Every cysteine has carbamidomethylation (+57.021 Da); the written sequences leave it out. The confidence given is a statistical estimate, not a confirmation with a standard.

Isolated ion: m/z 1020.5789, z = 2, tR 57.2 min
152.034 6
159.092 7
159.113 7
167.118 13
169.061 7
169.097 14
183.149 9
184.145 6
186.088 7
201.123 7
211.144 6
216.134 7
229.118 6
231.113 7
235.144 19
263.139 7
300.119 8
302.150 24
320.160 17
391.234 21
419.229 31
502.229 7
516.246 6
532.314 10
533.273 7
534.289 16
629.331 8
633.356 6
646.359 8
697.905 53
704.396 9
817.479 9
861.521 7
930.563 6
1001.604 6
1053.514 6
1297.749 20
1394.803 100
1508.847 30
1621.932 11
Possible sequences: {"FTAVINPPQAAILAVGTTQK": "99%"}
Modified residues: none
Chemical formula: C93H154N24O27
Error: +0.8 ppm
Bonds covered: 11 of 19
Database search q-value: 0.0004
Observed mass: 2039.143 Da
Ions assigned: 231.113 b2-H2O, 302.150 b3-H2O, 320.160 b3, 391.234 a4, 419.229 b4, 532.314 b5, 534.289 y5, 629.331 b6-NH3, 633.356 y6, 646.359 b6, 697.905 y14^2, 704.396 y7, 817.479 y8, 930.563 y9, 1001.604 y10, 1297.749 y13, 1394.803 y14, 1508.847 y15, 1621.932 y16

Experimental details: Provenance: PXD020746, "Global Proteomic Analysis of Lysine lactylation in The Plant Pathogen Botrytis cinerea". Sample conditions: organism: Botrytis cinerea; strain: B05.10; material: mycelium; genotype: wild type; medium: YEPD; extract: anti-lactyllysine enriched tryptic peptides. The proteins were cleaved with trypsin. Spectra from Q Exactive HF, fragmentation method HCD.